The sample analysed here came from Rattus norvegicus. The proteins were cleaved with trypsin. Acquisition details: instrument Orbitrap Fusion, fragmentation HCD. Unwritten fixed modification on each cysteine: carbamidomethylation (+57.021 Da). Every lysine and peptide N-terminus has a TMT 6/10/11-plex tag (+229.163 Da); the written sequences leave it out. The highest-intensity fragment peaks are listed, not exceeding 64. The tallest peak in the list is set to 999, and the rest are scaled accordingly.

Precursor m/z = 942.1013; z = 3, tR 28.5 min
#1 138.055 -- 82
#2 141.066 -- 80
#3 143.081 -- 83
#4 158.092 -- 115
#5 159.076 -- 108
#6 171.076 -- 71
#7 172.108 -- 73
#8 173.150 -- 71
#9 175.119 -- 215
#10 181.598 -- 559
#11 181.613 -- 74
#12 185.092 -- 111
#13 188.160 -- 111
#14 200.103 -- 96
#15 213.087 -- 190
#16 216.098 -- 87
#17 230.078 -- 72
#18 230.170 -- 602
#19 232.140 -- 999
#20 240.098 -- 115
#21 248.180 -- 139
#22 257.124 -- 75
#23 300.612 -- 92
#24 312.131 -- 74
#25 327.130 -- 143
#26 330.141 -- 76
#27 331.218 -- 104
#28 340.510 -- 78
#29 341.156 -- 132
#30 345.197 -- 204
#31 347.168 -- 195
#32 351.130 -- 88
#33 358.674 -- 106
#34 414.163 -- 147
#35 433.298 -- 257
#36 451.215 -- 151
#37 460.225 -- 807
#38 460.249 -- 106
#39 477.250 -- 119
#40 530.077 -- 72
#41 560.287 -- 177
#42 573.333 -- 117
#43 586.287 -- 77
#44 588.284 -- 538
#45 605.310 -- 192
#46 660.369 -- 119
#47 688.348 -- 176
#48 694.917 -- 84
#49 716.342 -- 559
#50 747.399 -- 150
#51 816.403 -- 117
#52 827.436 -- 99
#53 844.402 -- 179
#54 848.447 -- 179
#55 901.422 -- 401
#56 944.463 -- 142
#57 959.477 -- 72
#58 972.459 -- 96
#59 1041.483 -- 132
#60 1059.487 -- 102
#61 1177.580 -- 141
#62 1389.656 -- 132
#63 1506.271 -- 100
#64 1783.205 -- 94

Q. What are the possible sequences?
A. DDQQQGASMGTSPDNSQTSSLIDGR, probability 99%

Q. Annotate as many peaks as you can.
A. 141.066 internal AS-H2O, 158.092 y1-NH3, 159.076 internal AS, 175.119 y1, 185.092 internal SP, 213.087 internal PD, 216.098 internal SQ, 230.078 internal DN, 230.170 cleaved tag, 232.140 y2, 257.124 internal QQ, 327.130 internal PDN, 330.141 y3-NH3, 345.197 b1, 347.168 y3, 414.163 internal SPDN, 460.225 b2, 460.249 y4, 560.287 a3, 573.333 y5, 588.284 b3, 660.369 y6, 688.348 a4, 716.342 b4, 747.399 y7, 816.403 a5, 844.402 b5, 848.447 y8, 901.422 b6, 944.463 a7, 959.477 y9-NH3, 972.459 b7, 1041.483 b8-H2O, 1059.487 b8, 1177.580 y11, 1389.656 y13